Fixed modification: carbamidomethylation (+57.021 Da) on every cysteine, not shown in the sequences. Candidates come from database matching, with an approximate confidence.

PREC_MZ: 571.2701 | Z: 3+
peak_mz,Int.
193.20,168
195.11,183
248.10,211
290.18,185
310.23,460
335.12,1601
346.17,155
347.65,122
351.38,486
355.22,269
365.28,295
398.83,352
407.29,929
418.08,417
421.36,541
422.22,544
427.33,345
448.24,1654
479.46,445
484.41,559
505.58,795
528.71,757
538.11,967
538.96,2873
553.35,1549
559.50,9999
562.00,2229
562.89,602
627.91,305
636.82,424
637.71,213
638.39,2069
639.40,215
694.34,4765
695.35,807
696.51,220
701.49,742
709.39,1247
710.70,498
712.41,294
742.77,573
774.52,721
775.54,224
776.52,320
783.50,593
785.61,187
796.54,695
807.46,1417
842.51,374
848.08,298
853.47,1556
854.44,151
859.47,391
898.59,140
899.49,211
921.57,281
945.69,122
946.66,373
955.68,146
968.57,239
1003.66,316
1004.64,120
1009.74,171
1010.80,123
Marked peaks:
- 422.22: y3+
- 638.39: y5+
- 709.39: y6+
- 355.22: y6++
- 796.54: y7+
- 398.83: y7++
- 853.47: y8+
- 427.33: y8++
- 712.41: b5+
- 859.47: b6+
- 538.11: b9++
- 694.34: b5-H2O+
- 842.51: b6-NH3+
- 899.49: b7-NH3+
- 639.40: y5+ 13C
- 854.44: y8+ 13C
Putative IDs:
* QYKEYFGSASEFQK (very strong, 99%)
Mods: none
Cleavages seen: 6 of 13
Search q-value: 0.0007
Protein's organism: Staphylococcus aureus
Stretches of unproven order: Q1-Y5, S10-E11, F12-K14

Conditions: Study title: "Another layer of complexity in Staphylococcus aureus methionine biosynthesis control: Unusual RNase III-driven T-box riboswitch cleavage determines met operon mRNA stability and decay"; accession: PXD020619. This one is from Staphylococcus aureus subsp. aureus str. Newman. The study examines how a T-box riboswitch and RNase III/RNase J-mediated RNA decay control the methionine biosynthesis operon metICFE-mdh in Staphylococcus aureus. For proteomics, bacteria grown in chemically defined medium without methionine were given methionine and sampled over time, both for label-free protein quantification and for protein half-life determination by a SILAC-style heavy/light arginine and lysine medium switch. Conditions of this sample: strain: Newman; material: cells; medium: chemically defined medium without methionine; treatment: methionine addition after methionine deprivation; dose: 10 mM methionine. The proteins were cleaved with trypsin. MS2 resolution: low (0.5 m/z tolerance).